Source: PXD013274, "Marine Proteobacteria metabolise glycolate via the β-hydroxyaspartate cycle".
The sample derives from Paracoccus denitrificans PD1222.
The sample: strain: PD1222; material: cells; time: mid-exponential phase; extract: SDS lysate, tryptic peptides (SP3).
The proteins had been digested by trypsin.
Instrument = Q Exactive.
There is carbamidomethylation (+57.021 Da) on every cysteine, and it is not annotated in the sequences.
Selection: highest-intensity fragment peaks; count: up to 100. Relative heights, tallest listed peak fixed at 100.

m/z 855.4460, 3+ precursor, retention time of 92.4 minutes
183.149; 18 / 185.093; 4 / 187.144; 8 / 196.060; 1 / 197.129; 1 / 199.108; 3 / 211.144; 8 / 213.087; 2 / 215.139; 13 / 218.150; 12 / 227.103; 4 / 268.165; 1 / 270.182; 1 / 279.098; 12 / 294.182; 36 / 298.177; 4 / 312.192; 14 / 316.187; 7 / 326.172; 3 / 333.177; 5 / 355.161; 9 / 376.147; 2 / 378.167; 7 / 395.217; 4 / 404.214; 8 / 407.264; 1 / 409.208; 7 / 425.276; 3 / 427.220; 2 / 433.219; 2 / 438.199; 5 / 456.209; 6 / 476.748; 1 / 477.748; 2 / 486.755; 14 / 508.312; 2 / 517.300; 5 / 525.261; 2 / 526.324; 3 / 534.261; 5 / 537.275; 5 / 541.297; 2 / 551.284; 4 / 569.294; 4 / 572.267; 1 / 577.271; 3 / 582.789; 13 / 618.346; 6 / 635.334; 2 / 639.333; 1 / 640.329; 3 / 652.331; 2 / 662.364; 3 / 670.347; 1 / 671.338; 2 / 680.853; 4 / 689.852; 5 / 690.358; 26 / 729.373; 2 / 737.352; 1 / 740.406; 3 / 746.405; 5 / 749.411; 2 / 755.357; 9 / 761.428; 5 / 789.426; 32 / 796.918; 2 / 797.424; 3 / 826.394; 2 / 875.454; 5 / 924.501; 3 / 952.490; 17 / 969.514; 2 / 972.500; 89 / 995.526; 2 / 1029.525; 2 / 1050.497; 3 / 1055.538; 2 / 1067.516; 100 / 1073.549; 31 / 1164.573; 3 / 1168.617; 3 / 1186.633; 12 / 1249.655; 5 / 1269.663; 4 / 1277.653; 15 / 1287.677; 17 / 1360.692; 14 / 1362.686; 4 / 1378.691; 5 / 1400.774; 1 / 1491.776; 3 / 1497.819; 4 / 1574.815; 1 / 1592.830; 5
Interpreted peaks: int. PI-CO at 183.149, int. DP-CO at 185.093, int. IT-CO at 187.144, int. IT-H2O at 197.129, int. TP at 199.108, int. PI at 211.144, int. DP at 213.087, int. IT at 215.139, y2 at 218.150, int. PE at 227.103, int. GIV at 270.182, int. YD at 279.098, int. PIT-H2O at 294.182, int. TLT-H2O at 298.177, int. PIT at 312.192, int. TLT at 316.187, int. DPI at 326.172, y3 at 333.177, int. PEQ at 355.161, int. VYD at 378.167, b7^2 at 395.217, y4 at 404.214, int. PITL at 425.276, int. DPIT at 427.220, b3 at 433.219, int. TPEQ at 456.209, b8^2 at 476.748, y9-H2O^2 at 477.748, y9^2 at 486.755, y5 at 517.300, b9-H2O^2 at 525.261, int. PITLT at 526.324, b9^2 at 534.261, y10^2 at 537.275, int. PEQTI at 569.294, b5 at 577.271, b10^2 at 582.789, y6 at 618.346, y12-H2O^2 at 635.334, b11^2 at 639.333, int. PEQTIA at 640.329, a6 at 662.364, b12-H2O^2 at 680.853, b12^2 at 689.852, b6 at 690.358, y7-NH3 at 729.373, y14-H2O^2 at 740.406, y7 at 746.405, y14^2 at 749.411, a7 at 761.428, b7 at 789.426, b14^2 at 796.918, b14^2 M+1 at 797.424, y8 at 875.454, a8 at 924.501, b8 at 952.490, y9 at 972.500, b9-NH3 at 1050.497, y10-H2O at 1055.538, b9 at 1067.516, y10 at 1073.549, b10 at 1164.573, y11-H2O at 1168.617, y11 at 1186.633, a11 at 1249.655, y12-H2O at 1269.663, b11 at 1277.653, y12 at 1287.677, b12-H2O at 1360.692, b12 at 1378.691, y13 at 1400.774, b13 at 1491.776, y14 at 1497.819, b14-H2O at 1574.815, b14 at 1592.830
Best hit: RFESGIVYDPITLTPEQTIADAK
Posterior probability: 99%
Mods: none
Formula: C115H182N28O38
Precursor mass error: -0.3 ppm
Bonds covered: 18 of 22
Source protein: Inosine-5'-monophosphate dehydrogenase (guaB, A1AZL0)
Organism: Paracoccus denitrificans